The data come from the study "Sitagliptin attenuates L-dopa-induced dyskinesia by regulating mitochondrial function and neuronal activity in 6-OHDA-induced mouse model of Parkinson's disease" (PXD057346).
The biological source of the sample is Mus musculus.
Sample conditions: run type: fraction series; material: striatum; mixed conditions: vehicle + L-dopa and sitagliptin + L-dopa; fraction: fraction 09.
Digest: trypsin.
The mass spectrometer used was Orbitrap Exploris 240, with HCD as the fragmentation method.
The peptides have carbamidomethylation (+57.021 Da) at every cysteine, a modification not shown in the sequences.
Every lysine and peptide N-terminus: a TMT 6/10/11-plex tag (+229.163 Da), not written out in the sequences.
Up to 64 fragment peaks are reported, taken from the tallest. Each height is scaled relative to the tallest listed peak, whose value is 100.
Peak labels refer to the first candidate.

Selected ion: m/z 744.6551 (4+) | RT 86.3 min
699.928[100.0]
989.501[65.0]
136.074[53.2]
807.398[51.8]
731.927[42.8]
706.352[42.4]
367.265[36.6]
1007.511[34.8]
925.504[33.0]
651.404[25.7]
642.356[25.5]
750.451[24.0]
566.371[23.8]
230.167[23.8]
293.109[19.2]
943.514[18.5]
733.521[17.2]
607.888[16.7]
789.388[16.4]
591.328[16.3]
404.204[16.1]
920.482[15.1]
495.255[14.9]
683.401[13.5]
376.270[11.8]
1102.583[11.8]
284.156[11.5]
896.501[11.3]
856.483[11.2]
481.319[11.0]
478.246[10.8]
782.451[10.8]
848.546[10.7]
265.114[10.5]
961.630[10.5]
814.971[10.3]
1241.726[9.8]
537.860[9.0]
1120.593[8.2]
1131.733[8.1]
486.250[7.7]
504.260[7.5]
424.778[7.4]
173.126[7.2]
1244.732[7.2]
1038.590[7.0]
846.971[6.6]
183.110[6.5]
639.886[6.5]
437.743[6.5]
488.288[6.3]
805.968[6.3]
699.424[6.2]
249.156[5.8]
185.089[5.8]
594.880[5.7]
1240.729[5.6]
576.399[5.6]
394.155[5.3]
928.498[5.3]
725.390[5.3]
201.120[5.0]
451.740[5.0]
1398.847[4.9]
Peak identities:
y1 +K: 376.270
y2 +K: 733.521
y2^2+: 367.265
y3 +D: 848.546
y3^2+: 424.778
y4 +L: 961.630
y4^2+: 481.319
y5^2+ +L: 537.860
y6 +G: 1131.733
y6^2+: 566.371
y7^2+ +M(ox): 639.886
y8^2+ +S: 683.401
y9^2+ +P: 731.927
y9^3+: 488.288
y10^2+ +T: 782.451
y11^2+ +E: 846.971
y12^2+ +Y: 928.498
b2 +M(ox)T: 478.246
b3 +L: 591.328
b4 +D: 706.352
b5 +T: 807.398
b6 +L: 920.482
b7 +S: 1007.511
b8 +I: 1120.593
y7-CH4SO^2+: 607.888
y8-CH4SO^2+: 651.404
y9-CH4SO: 1398.847
y9-CH4SO^2+: 699.928
y10-CH4SO^2+: 750.451
y11-CH4SO^2+: 814.971
y12-CH4SO^2+: 896.501
b4-CH4SO: 642.356
b5-H2O: 789.388
b6-CH4SO: 856.483
b7-CH4SO: 943.514
b7-H2O: 989.501
b8-H2O: 1102.583
int LS-CO: 173.126
int LS-H2O: 183.110
int PS: 185.089
int LS: 201.120
int YE-CO: 265.114
int YE: 293.109
int YET: 394.155
imm Y: 136.074
intact tag: 230.167
Proposed peptides:
#1 M(ox)TLDTLSIYETPSM(ox)GLLDKK [99%]
Modified residues: oxidation on M1 and oxidation on M14
Monoisotopic mass: 2974.6215 Da
Mass error: -10.2 ppm
Explained intensity: 84%
Bond coverage: 18 of 19
Protein match: Eukaryotic translation initiation factor 3 subunit B (Eif3b, Q8JZQ9)
Location: 430-449
Precursor neutral mass: 2974.591 Da
Residues whose order the peaks leave open: M1-T2